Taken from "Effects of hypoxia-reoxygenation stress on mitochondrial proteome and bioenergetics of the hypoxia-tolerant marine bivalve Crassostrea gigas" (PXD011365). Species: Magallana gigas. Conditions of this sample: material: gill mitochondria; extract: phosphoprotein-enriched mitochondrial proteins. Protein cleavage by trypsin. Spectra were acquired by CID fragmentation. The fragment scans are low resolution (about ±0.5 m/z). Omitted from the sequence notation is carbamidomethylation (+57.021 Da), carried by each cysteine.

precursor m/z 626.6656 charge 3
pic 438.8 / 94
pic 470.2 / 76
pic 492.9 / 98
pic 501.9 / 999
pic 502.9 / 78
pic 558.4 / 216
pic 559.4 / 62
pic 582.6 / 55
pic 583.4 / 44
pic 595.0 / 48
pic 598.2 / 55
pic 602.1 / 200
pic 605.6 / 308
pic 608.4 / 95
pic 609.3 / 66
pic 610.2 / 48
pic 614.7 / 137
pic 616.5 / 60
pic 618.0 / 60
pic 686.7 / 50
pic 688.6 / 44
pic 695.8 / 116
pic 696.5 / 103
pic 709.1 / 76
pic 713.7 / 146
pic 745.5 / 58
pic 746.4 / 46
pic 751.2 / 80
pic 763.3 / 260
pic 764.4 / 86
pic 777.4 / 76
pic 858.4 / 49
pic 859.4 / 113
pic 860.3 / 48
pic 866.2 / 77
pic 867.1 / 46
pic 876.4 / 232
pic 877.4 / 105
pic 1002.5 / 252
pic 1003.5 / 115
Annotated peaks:
y(7)+	777.4
y(9)+	1002.5
y(9)++	501.9
y(10)++	558.4
y(12)++	695.8
b(6)+	763.3
b(7)+	876.4
b(7)++	438.8
b(10)++	595.0
y(9)-H2O++	492.9
b(4)-H2O+	470.2
b(5)-H2O+	598.2
b(7)-H2O+	858.4
b(7)-NH3+	859.4
b(6)+ isotope	764.4
b(7)-NH3+ isotope	860.3
b(7)+ isotope	877.4
y(9)+ isotope	1003.5
Possible identities:
* ENMIQFLPQSMSLLVK	90%
Elemental formula: C84H140N20O24S2 | Theoretical neutral mass: 1876.9791 Da | Mass error: -2.2 ppm | Protein match: Protein lap4 (CGI_10025025, K1QIL3) | Species: Magallana gigas | Observed mass: 1876.975 Da | Stretches of unproven order: E1-I4, Q5-F6, P8-Q9, M11-K16